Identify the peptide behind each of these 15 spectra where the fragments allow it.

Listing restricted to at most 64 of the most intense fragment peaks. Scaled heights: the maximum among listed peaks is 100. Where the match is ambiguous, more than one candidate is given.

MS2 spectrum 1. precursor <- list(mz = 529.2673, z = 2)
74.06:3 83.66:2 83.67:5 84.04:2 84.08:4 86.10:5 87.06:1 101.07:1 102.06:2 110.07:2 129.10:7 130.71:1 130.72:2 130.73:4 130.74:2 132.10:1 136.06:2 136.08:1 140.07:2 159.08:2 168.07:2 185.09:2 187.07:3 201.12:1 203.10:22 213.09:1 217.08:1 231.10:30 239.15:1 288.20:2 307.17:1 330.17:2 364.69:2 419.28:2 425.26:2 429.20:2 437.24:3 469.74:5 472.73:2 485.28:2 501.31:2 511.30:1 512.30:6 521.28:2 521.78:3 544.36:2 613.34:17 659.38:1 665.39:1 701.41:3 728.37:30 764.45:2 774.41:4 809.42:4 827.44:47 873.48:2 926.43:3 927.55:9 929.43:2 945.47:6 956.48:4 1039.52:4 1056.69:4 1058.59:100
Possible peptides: {"TEVDTSHRL": "99%"}
Mods: none | Calculated monoisotopic mass: 1056.5200 Da | Intensity explained: 49% | Species: Homo sapiens
Peak annotations: {"a1": 74.06, "imm(E-H2O)": 84.04, "imm(L/I)": 86.10, "imm(E)": 102.06, "imm(H)": 110.07, "y1": 132.10, "a2": 203.10, "b2-H2O": 213.09, "internal-DT": 217.08, "b2": 231.10, "y2": 288.20, "y5^2": 307.17, "b3": 330.17, "y6^2": 364.69, "y3": 425.26, "y8-H2O^2": 469.74, "y4": 512.30, "y5": 613.34, "y6": 728.37, "y7-H2O": 809.42, "y7": 827.44, "b8": 926.43, "y8": 956.48}

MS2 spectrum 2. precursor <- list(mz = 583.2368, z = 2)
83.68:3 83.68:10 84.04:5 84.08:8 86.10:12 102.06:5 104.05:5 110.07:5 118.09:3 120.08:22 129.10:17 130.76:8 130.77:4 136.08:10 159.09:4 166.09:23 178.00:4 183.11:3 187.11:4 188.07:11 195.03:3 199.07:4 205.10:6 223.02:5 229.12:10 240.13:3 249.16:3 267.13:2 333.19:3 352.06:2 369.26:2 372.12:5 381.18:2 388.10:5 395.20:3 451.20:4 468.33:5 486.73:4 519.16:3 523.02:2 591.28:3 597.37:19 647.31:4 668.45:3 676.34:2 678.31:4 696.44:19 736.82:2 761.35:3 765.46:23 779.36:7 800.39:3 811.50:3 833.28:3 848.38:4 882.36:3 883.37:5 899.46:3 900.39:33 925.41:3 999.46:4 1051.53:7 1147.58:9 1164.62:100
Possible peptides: {"[-17.0265]-QEMM[+15.9949]ENAKW": "90%"}
Mods: cyclisation to pyroglutamate on the N-terminus and oxidation on M4 | Calculated monoisotopic mass: 1164.4580 Da | Intensity explained: 10% | Species: Homo sapiens
Peak annotations: {"a1": 84.04, "imm(K-NH3)": 84.08, "imm(E)": 102.06, "imm(M)": 104.05, "imm(W)": 159.09, "y1": 205.10, "y2": 333.19, "b3": 372.12, "b4": 519.16, "y5": 647.31, "b7": 833.28, "y7": 925.41}

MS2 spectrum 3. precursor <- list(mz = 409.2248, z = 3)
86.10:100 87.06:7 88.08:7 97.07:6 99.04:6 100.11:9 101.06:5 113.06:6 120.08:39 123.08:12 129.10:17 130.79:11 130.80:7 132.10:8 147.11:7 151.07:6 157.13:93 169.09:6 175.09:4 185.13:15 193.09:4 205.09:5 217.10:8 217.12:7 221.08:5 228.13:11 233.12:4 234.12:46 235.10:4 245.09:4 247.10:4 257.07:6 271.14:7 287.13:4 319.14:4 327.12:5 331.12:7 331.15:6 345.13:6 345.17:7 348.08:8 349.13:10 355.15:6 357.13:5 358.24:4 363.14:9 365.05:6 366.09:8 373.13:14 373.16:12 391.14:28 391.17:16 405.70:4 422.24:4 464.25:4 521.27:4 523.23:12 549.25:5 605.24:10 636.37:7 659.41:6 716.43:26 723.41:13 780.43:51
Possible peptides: {"ALNFGSTLM[+15.9949]KK": "99%"}
Mods: oxidation on M9 | Calculated monoisotopic mass: 1224.6536 Da | Intensity explained: 51% | Species: Homo sapiens
Peak annotations: {"imm(L/I)": 86.10, "imm(N)": 87.06, "imm(F)": 120.08, "y1-H2O": 129.10, "y1": 147.11, "a2": 157.13, "b2": 185.13, "internal-LN": 228.13, "internal-NFG": 319.14, "y3-CH4SO": 358.24, "y3": 422.24, "y8^2": 464.25, "y9^2": 521.27, "y5": 636.37, "y6-CH4SO": 659.41, "y7-CH4SO": 716.43, "y6": 723.41, "y7": 780.43}

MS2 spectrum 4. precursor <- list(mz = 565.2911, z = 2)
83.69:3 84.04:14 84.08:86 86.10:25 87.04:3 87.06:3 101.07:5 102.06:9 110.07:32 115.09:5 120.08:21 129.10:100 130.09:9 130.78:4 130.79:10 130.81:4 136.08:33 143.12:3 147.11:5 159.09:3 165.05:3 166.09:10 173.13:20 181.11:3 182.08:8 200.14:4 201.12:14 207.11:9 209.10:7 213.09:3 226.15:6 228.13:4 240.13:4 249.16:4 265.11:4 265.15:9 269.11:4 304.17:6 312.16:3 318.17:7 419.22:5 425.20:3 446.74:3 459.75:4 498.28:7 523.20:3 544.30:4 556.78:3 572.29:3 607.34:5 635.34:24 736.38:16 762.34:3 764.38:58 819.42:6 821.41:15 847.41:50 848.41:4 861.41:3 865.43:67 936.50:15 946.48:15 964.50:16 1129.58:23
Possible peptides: {"KTLYETEVF": "99%"}
Mods: none | Calculated monoisotopic mass: 1128.5703 Da | Intensity explained: 50% | Species: Homo sapiens
Peak annotations: {"imm(E-H2O)": 84.04, "imm(K-NH3)": 84.08, "imm(L/I)": 86.10, "imm(E)": 102.06, "imm(F)": 120.08, "imm(Y)": 136.08, "y1": 166.09, "y2": 265.15, "b5^2": 318.17, "precursor-NH3^2": 556.78, "a5": 607.34, "b5": 635.34, "b6": 736.38, "b7-H2O": 847.41, "b7-NH3": 848.41, "b7": 865.43, "a8": 936.50, "b8-H2O": 946.48, "b8": 964.50}

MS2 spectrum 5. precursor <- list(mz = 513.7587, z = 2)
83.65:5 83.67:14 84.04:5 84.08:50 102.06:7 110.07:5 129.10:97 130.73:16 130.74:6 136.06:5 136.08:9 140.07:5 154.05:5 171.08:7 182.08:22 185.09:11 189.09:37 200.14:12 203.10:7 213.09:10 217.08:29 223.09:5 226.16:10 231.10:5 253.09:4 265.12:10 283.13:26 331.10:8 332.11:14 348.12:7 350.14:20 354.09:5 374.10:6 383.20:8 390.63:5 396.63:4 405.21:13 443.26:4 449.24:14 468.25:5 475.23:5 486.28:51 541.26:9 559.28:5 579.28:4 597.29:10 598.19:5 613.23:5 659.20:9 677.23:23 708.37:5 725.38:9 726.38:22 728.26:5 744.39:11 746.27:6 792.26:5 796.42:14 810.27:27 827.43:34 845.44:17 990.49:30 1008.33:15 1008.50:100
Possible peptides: {"ETAKEGKTY": "99%"}
Mods: none | Calculated monoisotopic mass: 1025.5029 Da | Intensity explained: 32% | Species: Homo sapiens
Peak annotations: {"imm(E-H2O)": 84.04, "imm(K-NH3)": 84.08, "a1": 102.06, "imm(Y)": 136.08, "y1": 182.08, "a2": 203.10, "b2-H2O": 213.09, "b2": 231.10, "y2-H2O": 265.12, "y2": 283.13, "internal-KEGK": 443.26, "y8^2": 449.24, "y4": 468.25, "b5-H2O": 541.26, "b5": 559.28, "y5-H2O": 579.28, "y5": 597.29, "y6": 725.38, "b7-H2O": 726.38, "b7": 744.39, "y7": 796.42, "b8-H2O": 827.43, "b8": 845.44}

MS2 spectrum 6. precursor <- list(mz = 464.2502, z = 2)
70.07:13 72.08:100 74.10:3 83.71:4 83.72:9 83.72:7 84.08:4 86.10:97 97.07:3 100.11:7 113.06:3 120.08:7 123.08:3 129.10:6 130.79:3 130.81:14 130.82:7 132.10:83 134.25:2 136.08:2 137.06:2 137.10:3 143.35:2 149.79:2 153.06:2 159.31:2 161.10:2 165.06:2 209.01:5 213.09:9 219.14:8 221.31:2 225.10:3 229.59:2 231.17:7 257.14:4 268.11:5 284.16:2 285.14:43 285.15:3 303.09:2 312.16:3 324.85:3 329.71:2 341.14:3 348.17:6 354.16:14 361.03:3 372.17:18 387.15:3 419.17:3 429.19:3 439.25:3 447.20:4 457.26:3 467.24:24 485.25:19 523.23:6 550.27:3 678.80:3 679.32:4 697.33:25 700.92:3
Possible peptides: {"FHSLPDVL": "99%"}
Mods: none | Calculated monoisotopic mass: 926.4862 Da | Intensity explained: 74% | Species: Homo sapiens
Peak annotations: {"imm(P)": 70.07, "imm(V)": 72.08, "imm(L/I)": 86.10, "imm(F)": 120.08, "y1": 132.10, "internal-PD": 213.09, "internal-HS": 225.10, "y2": 231.17, "a2": 257.14, "b2": 285.14, "internal-PDV": 312.16, "b3-H2O": 354.16, "b3": 372.17, "a4": 457.26, "b4-H2O": 467.24, "b4": 485.25, "b6-H2O": 679.32, "b6": 697.33}

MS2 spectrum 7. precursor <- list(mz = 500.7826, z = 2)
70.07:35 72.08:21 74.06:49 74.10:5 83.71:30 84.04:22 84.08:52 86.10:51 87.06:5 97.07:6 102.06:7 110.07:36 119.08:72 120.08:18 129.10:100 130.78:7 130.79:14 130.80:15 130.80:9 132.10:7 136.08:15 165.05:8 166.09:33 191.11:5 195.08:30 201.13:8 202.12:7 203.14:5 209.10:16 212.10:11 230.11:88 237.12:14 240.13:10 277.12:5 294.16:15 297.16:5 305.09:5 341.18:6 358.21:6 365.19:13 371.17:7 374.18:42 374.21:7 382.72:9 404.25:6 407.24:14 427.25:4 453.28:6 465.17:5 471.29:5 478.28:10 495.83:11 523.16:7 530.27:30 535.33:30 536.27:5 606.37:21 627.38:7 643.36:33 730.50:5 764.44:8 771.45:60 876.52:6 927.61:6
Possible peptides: {"TQKIGVHAF": "99%"}
Mods: none | Calculated monoisotopic mass: 999.5502 Da | Intensity explained: 56% | Species: Homo sapiens
Peak annotations: {"imm(V)": 72.08, "a1": 74.06, "imm(Q-NH3)": 84.04, "imm(K-NH3)": 84.08, "imm(L/I)": 86.10, "imm(H)": 110.07, "imm(F)": 120.08, "y1": 166.09, "a2": 202.12, "internal-HA": 209.10, "b2-H2O": 212.10, "b2": 230.11, "y2": 237.12, "internal-GVH": 294.16, "b3-NH3": 341.18, "b3": 358.21, "internal-GVHA": 365.19, "y3": 374.18, "b7-NH3^2": 374.21, "b7^2": 382.72, "internal-IGVH": 407.24, "b4-H2O": 453.28, "b4": 471.29, "y5": 530.27, "b6": 627.38, "y6": 643.36, "b7": 764.44, "y7": 771.45}

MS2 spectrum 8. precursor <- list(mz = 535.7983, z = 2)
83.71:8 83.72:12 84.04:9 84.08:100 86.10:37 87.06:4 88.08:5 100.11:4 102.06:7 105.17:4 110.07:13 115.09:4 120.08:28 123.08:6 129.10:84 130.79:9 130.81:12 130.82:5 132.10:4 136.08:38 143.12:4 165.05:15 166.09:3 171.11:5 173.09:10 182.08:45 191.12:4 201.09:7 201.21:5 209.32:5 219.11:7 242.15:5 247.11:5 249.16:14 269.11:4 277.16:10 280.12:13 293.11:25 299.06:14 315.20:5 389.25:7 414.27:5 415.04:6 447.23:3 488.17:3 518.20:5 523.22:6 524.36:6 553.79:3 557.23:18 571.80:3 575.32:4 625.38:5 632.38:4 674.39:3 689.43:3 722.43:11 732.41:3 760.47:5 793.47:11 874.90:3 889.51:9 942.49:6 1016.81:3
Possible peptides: {"KSVKVFAEY": "99%"}
Mods: none | Calculated monoisotopic mass: 1069.5808 Da | Intensity explained: 40% | Species: Homo sapiens
Peak annotations: {"imm(E-H2O)": 84.04, "imm(K-NH3)": 84.08, "imm(E)": 102.06, "imm(F)": 120.08, "imm(Y)": 136.08, "y1": 182.08, "y2-H2O": 293.11, "b3": 315.20, "internal-SVKV": 414.27, "internal-VFAE": 447.23, "b5-H2O": 524.36, "b6": 689.43, "b7": 760.47, "b8": 889.51, "y8": 942.49}

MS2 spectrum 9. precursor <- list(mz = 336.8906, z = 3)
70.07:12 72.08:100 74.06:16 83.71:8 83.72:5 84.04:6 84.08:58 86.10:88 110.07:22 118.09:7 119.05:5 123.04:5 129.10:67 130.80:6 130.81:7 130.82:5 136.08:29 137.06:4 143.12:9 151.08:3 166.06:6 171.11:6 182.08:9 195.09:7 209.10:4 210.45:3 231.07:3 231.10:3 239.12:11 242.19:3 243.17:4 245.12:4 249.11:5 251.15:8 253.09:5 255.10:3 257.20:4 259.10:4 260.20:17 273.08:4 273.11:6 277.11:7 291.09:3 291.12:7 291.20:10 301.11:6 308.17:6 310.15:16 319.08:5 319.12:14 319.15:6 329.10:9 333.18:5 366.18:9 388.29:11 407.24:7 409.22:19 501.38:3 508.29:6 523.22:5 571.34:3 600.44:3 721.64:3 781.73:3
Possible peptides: {"THAVVIKKL": "99%"}
Mods: none | Calculated monoisotopic mass: 1007.6492 Da | Intensity explained: 55%
Peak annotations: {"imm(V)": 72.08, "a1": 74.06, "imm(K-NH3)": 84.08, "imm(L/I)": 86.10, "imm(H)": 110.07, "internal-AV-CO": 143.12, "internal-AV": 171.11, "internal-HA": 209.10, "b2": 239.12, "y2-H2O": 242.19, "y2-NH3": 243.17, "internal-KK": 257.20, "y2": 260.20, "internal-HAV": 308.17, "b3": 310.15, "y3": 388.29, "internal-HAVV": 407.24, "b4": 409.22, "y4": 501.38, "b5": 508.29, "y5": 600.44}

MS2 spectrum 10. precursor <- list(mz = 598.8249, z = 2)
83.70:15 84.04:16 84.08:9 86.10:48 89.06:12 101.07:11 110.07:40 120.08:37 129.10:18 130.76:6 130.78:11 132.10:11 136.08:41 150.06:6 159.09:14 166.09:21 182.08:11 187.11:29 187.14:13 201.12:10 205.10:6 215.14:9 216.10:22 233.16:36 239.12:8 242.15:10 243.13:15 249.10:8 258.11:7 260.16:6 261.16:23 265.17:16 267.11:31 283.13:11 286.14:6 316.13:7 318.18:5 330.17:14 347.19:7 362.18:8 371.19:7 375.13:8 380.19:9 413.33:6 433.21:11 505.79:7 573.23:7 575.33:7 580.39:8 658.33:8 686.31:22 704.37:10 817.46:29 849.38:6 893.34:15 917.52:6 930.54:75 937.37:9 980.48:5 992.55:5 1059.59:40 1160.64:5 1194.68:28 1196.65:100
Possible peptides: {"HEIIETIRW": "99%"}
Mods: none | Calculated monoisotopic mass: 1195.6350 Da | Intensity explained: 42% | Species: Homo sapiens
Peak annotations: {"imm(E-H2O)": 84.04, "imm(L/I)": 86.10, "imm(H)": 110.07, "imm(W)": 159.09, "y1": 205.10, "a2": 239.12, "b2-H2O": 249.10, "b2": 267.11, "b3": 380.19, "y4": 575.33, "y5": 704.37, "y6": 817.46, "y7": 930.54, "b8": 992.55, "y8": 1059.59, "precursor": 1196.65}

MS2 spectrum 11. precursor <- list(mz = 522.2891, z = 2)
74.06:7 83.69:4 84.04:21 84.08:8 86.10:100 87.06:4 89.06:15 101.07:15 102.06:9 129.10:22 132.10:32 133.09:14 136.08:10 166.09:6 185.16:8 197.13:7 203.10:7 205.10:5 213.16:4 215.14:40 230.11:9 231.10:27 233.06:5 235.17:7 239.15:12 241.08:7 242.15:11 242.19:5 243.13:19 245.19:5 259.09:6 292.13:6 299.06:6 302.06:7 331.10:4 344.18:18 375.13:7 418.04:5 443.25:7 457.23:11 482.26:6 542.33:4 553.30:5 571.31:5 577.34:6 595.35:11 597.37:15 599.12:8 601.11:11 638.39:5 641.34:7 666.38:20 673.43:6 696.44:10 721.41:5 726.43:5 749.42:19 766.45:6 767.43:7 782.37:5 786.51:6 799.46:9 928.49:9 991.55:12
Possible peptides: {"TEIVQNNLL": "99%"}
Mods: none | Calculated monoisotopic mass: 1042.5659 Da | Intensity explained: 37% | Species: Homo sapiens
Peak annotations: {"a1": 74.06, "imm(E-H2O)": 84.04, "imm(L/I)": 86.10, "imm(N)": 87.06, "imm(Q)": 101.07, "imm(E)": 102.06, "y1": 132.10, "a2": 203.10, "b2": 231.10, "y2": 245.19, "b3": 344.18, "b4": 443.25, "b5-H2O": 553.30, "b5": 571.31, "b7-NH3": 782.37}

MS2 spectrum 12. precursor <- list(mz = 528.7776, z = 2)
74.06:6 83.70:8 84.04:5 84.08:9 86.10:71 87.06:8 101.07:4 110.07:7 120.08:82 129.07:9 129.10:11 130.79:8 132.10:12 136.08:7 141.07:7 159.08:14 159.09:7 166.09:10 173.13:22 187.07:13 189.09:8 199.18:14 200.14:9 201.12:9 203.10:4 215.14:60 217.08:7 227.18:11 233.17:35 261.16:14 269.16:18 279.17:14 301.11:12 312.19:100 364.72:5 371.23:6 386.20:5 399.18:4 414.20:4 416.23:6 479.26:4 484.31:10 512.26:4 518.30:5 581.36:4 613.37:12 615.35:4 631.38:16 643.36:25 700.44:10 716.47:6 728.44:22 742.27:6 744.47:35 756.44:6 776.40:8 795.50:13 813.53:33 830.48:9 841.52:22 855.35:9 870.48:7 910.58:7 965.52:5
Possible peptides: {"GENLINFHI": "99%"}
Mods: none | Calculated monoisotopic mass: 1055.5400 Da | Intensity explained: 32% | Species: Homo sapiens
Peak annotations: {"imm(E-H2O)": 84.04, "imm(L/I)": 86.10, "imm(N)": 87.06, "imm(H)": 110.07, "imm(F)": 120.08, "y1": 132.10, "a2": 159.08, "b2": 187.07, "y2": 269.16, "b3": 301.11, "a4": 386.20, "internal-NFH": 399.18, "b4": 414.20, "y3": 416.23, "y4-H2O": 512.26, "y5": 643.36, "y6": 756.44, "y7": 870.48}

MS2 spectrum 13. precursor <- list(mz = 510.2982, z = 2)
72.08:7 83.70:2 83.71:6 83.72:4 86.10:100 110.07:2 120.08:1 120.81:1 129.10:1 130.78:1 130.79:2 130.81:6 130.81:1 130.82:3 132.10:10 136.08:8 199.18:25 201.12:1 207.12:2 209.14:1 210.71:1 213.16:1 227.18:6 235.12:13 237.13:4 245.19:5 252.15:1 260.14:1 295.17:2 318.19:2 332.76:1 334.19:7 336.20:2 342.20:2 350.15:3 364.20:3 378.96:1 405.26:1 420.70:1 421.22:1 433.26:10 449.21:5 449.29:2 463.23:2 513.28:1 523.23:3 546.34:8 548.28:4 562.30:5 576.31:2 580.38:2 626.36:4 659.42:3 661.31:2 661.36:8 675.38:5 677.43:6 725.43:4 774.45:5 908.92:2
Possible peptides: {"VHVLPEVGGI": "99%"}
Mods: none | Calculated monoisotopic mass: 1018.5811 Da | Intensity explained: 46% | Species: Homo sapiens
Peak annotations: {"imm(V)": 72.08, "imm(L/I)": 86.10, "imm(H)": 110.07, "y1": 132.10, "a2": 209.14, "internal-VL": 213.16, "b2": 237.13, "b3-H2O": 318.19, "b3": 336.20, "b4": 449.29, "b5": 546.34, "b6": 675.38, "b7": 774.45}

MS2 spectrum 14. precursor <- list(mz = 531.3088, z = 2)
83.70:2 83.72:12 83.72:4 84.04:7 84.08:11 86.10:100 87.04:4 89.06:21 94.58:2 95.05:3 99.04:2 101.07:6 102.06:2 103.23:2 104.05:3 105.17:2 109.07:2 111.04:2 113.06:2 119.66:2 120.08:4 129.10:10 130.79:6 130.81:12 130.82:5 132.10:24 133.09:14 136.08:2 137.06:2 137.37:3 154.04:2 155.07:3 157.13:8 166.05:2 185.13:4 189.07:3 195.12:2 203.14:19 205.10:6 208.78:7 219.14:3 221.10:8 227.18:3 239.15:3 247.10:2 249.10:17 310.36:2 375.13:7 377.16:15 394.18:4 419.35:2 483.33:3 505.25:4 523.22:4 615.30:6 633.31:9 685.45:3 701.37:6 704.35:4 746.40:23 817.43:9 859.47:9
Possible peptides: {"[-17.0265]-QHQKQLLAL": "65%", "[-17.0265]-QHQKQLIAL": "35%"}
I/L variants: identical fragment masses.
Peak annotations, assuming the first: {"a1": 84.04, "imm(K-NH3)": 84.08, "imm(L/I)": 86.10, "imm(Q)": 101.07, "y1": 132.10, "y2-H2O": 185.13, "y2": 203.14, "a2": 221.10, "internal-LL": 227.18, "b2": 249.10, "b3": 377.16, "internal-KQLL": 483.33, "b4": 505.25, "b5-H2O": 615.30, "b5": 633.31, "y6": 685.45, "b6": 746.40, "b7": 859.47}

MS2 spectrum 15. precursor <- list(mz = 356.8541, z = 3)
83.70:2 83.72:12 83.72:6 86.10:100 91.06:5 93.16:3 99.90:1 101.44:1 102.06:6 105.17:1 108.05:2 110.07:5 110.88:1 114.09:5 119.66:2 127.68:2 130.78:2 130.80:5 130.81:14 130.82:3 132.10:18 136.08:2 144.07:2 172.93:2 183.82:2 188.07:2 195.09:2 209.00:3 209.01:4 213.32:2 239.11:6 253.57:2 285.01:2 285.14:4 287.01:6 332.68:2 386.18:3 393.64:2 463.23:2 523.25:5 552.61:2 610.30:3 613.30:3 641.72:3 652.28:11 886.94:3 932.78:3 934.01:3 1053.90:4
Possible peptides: {"THFHELTAL": "99%"}
Mods: none | Calculated monoisotopic mass: 1067.5400 Da | Intensity explained: 57% | Species: Homo sapiens
Peak annotations: {"imm(L/I)": 86.10, "imm(E)": 102.06, "imm(H)": 110.07, "y1-H2O": 114.09, "y1": 132.10, "b2": 239.11, "internal-HF": 285.14, "b3": 386.18, "b4": 523.25, "b5": 652.28}

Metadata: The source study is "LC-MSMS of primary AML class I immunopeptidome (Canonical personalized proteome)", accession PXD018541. Source species: Homo sapiens. Keep in mind that nobody digested this sample with a protease before measuring it. Acquisition instrument: Q Exactive HF.